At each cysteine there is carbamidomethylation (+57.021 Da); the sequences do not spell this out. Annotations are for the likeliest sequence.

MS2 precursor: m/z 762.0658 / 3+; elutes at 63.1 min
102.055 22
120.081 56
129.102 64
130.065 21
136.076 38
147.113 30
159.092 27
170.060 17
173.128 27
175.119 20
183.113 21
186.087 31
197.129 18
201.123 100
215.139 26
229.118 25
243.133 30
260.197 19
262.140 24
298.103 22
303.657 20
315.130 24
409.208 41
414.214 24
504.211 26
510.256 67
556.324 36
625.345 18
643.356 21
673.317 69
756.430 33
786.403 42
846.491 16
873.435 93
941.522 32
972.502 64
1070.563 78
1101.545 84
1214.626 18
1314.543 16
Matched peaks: {"y1": 147.113, "y2": 262.140, "y3": 409.208, "y4": 510.256, "y5": 673.317, "y6": 786.403, "y7": 873.435, "y8": 972.502, "y9": 1101.545, "y10": 1214.626, "b5": 556.324, "b6": 643.356, "b9": 941.522, "b10": 1070.563, "y1-H2O": 129.102, "b6-H2O": 625.345, "LS-CO internal": 173.128, "LS-H2O internal": 183.113, "GQ internal": 186.087, "LS internal": 201.123, "EI-CO internal": 215.139, "EV internal": 229.118, "EI internal": 243.133, "GQE internal": 315.130, "immonium E": 102.055, "immonium F": 120.081, "immonium Y": 136.076, "immonium W": 159.092}
Sequence: KWAGLSIGQEIEVSLYTFDK (almost certain)
Molecular formula: C106H162N24O32
Error: -1.4 ppm
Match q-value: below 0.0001
Protein match: Vesicle-fusing ATPase (NSF, P46459)
Organism: Homo sapiens

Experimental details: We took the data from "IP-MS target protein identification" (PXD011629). Sample conditions: material: SDS-PAGE gel band of immunoprecipitate; treatment: immunoprecipitation with monoclonal antibody; extract: antibody pull-down, in-gel digest. Digested with trypsin. These are HCD spectra.